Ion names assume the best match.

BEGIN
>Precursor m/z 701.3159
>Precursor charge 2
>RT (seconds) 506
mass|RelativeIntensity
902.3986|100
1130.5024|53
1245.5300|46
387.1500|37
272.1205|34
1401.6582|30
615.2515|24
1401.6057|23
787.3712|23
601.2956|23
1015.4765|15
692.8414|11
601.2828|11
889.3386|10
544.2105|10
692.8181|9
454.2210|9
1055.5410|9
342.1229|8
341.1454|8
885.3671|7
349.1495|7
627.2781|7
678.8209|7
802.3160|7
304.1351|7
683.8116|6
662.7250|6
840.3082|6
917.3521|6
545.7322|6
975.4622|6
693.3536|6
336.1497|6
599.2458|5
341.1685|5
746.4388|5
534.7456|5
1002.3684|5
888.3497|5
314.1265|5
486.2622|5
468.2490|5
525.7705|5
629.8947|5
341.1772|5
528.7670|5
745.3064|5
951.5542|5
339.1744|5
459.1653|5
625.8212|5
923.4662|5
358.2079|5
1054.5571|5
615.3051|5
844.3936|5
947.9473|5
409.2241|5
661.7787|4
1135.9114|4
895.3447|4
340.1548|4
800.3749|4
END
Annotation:
358.2079,y3 +NPK
486.2622,y4 +Q
601.2956,y5 +D
787.3712,y6 +W
902.3986,y7 +D
1015.4765,y8 +I
1130.5024,y9 +D
1245.5300,y10 +D
272.1205,b2 +[Carbamidomethyl]-VD
387.1500,b3 +D
615.2515,b5 +ID
341.1772,y3-NH3
885.3671,y7-NH3
544.2105,internal-WDQN
Candidate peptides:
1) [Carbamidomethyl]-VDDIDWDQNPK [90%]
Mods: carbamidomethylation on the N-terminus | Formula: C60H88N16O23 | Monoisotopic mass: 1400.6208 Da | Matched intensity: 53% | Bonds covered: 8 of 10 | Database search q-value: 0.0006 | Source protein: Piwi-like protein 1 (Piwil1, Q9JMB7) | Protein positions: 320-330 | Species: Mus musculus | Order not fixed by the main ion series: N9-K11

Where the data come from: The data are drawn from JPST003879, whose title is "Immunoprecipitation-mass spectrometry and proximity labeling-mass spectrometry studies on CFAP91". The sample comes from Mus musculus. Recorded for this sample: method: nanoLC-MS/MS, timsTOF Pro. The peptides come from proteins digested with trypsin.